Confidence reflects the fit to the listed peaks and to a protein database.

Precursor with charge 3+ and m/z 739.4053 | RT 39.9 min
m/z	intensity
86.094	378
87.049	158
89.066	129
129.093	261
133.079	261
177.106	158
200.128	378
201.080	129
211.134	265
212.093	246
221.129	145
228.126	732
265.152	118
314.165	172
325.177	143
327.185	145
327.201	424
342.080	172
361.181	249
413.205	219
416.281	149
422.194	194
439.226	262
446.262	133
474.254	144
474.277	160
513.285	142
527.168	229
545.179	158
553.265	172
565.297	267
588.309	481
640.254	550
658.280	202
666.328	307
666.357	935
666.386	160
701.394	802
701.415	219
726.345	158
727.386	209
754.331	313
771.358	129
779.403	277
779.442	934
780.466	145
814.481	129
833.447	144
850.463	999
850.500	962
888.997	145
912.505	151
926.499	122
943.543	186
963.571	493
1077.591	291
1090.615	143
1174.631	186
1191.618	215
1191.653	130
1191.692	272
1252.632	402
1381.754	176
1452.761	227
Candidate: [Carbamidomethyl]-VAVFNLPNLNNLAITNYIR 35% or [Carbamidomethyl]-VAVFNLPNLNNLAITNYLR 35%
Neutral mass: 2215.194 Da
Ion assignments for the leading candidate:
* 666.357 = y5
* 779.442 = y6
* 850.463 = y7
* 963.571 = y8
* 1077.591 = y9
* 1191.653 = y10
* 327.201 = b3
* 474.277 = b4
* 588.309 = b5
* 701.394 = b6
* 912.505 = b8
* 833.447 = y7-17
* 1174.631 = y10-17
* 86.094 = imm(L/I)

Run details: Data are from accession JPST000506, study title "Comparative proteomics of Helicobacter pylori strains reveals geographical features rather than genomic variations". The sample: organism: Helicobacter pylori. Digestion of the proteins employed trypsin.